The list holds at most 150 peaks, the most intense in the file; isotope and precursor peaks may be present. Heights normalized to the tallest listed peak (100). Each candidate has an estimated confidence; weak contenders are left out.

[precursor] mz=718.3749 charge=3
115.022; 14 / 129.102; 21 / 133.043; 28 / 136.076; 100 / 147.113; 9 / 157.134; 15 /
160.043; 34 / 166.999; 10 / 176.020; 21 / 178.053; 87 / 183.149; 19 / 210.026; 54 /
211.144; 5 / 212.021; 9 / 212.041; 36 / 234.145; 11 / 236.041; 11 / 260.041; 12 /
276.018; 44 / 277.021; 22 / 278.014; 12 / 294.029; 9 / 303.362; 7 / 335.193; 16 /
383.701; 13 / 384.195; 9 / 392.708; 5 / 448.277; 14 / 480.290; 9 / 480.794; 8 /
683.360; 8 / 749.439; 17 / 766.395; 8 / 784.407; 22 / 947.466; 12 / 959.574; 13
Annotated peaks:
- y1 +K, 147.113
- y2 +S, 234.145
- y3 +T, 335.193
- y4 +I, 448.277
- y7 +TTV, 749.439
- y9 +PI, 959.574
- y9^2, 480.290
- b6, 683.360
- b7 +T, 784.407
- b7^2, 392.708
- b8 +Y, 947.466
- y1-H2O, 129.102
- b7-H2O, 766.395
- b7-H2O^2, 383.701
- b7-NH3^2, 384.195
- imm(C(cam)), 133.043
- imm(Y), 136.076
- y9^2 iso1, 480.794
Plausible peptides:
- QLRNGNTYC(+57.02)SPITTVITSK [almost certain]
Calculated mass: 2152.0947 Da
Mass error: +3.8 ppm
Intensity explained: 43%
Order not fixed by the main ion series: Q1-N6, C9-S10, P11-I12, T13-V15

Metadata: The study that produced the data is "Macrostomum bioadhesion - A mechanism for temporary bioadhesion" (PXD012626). The specimen is from Macrostomum lignano. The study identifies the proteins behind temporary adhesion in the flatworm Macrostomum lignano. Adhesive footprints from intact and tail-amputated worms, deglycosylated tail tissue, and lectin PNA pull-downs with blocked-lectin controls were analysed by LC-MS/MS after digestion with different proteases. The sample: strain: DV1; material: adhesive footprints. Cleaved with trypsin. The measurements used Q Exactive as the mass spectrometer and HCD for fragmentation.